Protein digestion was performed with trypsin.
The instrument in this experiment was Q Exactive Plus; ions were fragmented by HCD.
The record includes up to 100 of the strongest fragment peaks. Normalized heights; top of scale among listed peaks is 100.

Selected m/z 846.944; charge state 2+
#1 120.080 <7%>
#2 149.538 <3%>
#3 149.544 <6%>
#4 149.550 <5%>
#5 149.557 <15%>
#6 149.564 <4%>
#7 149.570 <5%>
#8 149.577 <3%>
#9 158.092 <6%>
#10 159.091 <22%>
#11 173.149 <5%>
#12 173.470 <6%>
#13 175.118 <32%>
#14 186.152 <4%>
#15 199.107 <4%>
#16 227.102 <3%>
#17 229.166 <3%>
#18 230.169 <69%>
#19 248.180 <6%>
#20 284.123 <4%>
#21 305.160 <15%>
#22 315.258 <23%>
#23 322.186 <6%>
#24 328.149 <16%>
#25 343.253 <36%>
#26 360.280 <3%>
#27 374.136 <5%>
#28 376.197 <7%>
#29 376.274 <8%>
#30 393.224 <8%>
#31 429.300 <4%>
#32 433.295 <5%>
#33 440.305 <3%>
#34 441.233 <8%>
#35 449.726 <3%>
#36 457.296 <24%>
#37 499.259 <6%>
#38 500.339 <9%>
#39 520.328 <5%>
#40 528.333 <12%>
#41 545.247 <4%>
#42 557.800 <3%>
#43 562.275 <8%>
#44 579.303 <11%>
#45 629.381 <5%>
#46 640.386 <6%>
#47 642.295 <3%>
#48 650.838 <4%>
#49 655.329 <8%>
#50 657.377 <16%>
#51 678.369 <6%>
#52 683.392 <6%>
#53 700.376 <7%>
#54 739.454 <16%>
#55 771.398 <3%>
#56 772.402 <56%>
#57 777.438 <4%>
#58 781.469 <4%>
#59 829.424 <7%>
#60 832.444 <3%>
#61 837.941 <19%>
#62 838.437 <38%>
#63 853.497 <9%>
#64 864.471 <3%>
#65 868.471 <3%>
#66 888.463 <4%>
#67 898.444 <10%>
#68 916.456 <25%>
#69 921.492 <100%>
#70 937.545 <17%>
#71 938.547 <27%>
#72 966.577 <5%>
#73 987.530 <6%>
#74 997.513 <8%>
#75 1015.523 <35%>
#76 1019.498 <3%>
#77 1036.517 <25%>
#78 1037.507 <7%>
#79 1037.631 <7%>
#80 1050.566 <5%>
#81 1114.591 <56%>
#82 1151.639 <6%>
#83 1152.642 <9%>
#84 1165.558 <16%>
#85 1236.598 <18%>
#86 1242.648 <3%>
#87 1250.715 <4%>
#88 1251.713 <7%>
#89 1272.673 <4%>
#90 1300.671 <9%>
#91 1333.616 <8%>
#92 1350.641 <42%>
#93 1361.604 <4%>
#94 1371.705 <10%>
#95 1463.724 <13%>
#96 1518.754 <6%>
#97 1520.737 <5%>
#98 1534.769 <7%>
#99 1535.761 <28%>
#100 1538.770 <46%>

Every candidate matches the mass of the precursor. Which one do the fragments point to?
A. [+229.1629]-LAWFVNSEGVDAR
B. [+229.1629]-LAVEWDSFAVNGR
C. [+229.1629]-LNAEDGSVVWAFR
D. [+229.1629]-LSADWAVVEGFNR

(C)
Matched b and y ion counts: 4 for A, 4 for B, 23 for C and 4 for D.

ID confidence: confident
Assigned peaks:
- y8, 921.49
- intact tag, 230.17
- b5, 772.40
- b9, 1114.59
- y12, 1350.64
- precursor-NH3^2+, 838.44
- b1, 343.25
- b8, 1015.52
- y1, 175.12
- y9, 1036.52
- b7, 916.46
- b2, 457.30
- a1, 315.26
- imm(W), 159.09
- precursor-H2O^2+, 837.94
- y11, 1236.60
- y10, 1165.56
- b4, 657.38
- y2-NH3, 305.16
- b3, 528.33
- y4, 579.30
- b11, 1371.71
- b7-H2O, 898.44
- a3, 500.34
- b10, 1300.67
- y4-NH3, 562.28
- b8-H2O, 997.51
- y12-NH3, 1333.62
- y3, 393.22
- y3-NH3, 376.20
- b6, 829.42
- imm(F), 120.08
- a8, 987.53
- y5, 678.37
- y2, 322.19
- y1-NH3, 158.09
- a4, 629.38
- a7, 888.46
- y6, 777.44
- a2, 429.30
- a10, 1272.67
- y7, 864.47
- y9-NH3, 1019.50